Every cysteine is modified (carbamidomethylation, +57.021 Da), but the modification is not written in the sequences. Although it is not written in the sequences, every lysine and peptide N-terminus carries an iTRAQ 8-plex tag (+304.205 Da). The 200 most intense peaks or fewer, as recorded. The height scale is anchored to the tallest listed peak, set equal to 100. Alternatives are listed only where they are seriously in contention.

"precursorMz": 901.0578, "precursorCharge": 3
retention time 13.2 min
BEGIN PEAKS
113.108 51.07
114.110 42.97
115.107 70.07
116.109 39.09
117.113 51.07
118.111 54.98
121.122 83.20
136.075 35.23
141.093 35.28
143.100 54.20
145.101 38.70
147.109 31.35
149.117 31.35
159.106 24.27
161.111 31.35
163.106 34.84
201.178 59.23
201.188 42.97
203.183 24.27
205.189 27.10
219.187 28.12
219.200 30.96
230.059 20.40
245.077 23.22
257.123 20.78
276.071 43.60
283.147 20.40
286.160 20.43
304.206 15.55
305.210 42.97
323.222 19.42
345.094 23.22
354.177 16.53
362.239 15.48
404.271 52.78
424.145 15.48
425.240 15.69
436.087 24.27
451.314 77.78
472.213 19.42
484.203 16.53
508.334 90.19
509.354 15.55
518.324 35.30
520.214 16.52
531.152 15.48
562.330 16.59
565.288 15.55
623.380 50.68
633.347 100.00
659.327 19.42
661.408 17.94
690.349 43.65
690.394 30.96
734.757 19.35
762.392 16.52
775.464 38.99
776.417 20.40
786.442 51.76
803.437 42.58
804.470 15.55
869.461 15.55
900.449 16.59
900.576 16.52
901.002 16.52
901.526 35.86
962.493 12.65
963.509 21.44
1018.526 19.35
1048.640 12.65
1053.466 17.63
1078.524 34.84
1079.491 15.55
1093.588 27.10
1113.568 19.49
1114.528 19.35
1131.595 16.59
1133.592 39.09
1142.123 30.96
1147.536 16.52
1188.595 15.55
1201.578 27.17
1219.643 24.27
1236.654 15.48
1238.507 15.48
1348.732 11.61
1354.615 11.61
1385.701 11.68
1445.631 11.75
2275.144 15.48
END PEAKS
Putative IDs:
1. VNDGICDCCDGTDEYDGK | probable, 90%
Mods: only the fixed ones
Formula: C94[13C]14H169N29[15N]2O43S3
Precursor error: -1.8 ppm
Matched intensity: 33%
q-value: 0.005
Explained peaks:
113.108: tag reporter
114.110: tag reporter
115.107: tag reporter
116.109: tag reporter
117.113: tag reporter
118.111: tag reporter
121.122: tag reporter
136.075: imm. Y
305.210: whole tag
451.314: y1
508.334: y2
518.324: b2
633.347: b3
786.442: y4
1078.524: b7
1114.528: y7-17
1445.631: y10-18

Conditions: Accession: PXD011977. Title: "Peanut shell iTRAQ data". Sample from Arachis hypogaea. Recorded for this sample: run type: fraction series; material: shell; extract: high-pH reversed-phase peptide fraction; itraq channels: mixed treatment conditions. The peptides result from digestion with trypsin. What were the spectra measured on? TripleTOF 5600.